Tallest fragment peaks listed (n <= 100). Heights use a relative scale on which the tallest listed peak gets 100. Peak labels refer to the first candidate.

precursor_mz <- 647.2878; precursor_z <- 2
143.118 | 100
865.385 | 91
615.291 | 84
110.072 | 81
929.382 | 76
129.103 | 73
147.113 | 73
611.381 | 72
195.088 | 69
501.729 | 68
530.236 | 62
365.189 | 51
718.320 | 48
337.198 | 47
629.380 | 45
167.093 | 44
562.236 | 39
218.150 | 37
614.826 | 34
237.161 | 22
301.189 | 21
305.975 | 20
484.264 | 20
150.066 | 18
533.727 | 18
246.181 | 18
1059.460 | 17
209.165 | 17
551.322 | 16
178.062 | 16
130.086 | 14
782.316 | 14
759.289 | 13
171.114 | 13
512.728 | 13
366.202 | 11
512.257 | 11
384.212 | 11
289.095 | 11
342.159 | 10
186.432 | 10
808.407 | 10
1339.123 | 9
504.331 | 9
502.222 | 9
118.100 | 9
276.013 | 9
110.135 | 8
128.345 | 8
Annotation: 147.11 -> y1 +K; 218.15 -> y2 +A; 782.32 -> y6; 533.73 -> y8(2+) +HF; 562.24 -> y9(2+) +G; 171.11 -> b2 +GI; 365.19 -> b4 +GH; 512.26 -> b5 +F; 929.38 -> b8 +C[Carbamidomethyl]QE; 129.10 -> y1-H2O; 130.09 -> y1-NH3; 301.19 -> y3-CH4SO; 718.32 -> y6-CH4SO; 865.39 -> y7-CH4SO; 501.73 -> y8-CH4SO(2+); 1059.46 -> y9-CH4SO; 530.24 -> y9-CH4SO(2+); 143.12 -> a2; 337.20 -> a4; 484.26 -> a5; 615.29 -> parent-CH4SO(2+); 110.07 -> immonium H
Candidates, best first: {"GIGHFC[Carbamidomethyl]QEM[Oxidation]AK": 0.99}
Molecular formula: C54H84N16O17S2
Theoretical neutral mass: 1292.5642 Da
Explained intensity: 66%
Bonds covered: 7 of 10
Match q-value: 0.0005
Protein match: Serine dehydratase-like (SDSL, Q96GA7)
Species: Homo sapiens

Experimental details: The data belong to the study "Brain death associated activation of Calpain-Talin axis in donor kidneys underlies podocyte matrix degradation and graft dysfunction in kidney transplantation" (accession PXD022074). The sample under study is from Homo sapiens. Sample details: run type: fraction series; material: kidney cortex biopsy, pooled; fraction: gel slice 16. The peptides come from proteins digested with trypsin. Acquired on Q Exactive HF.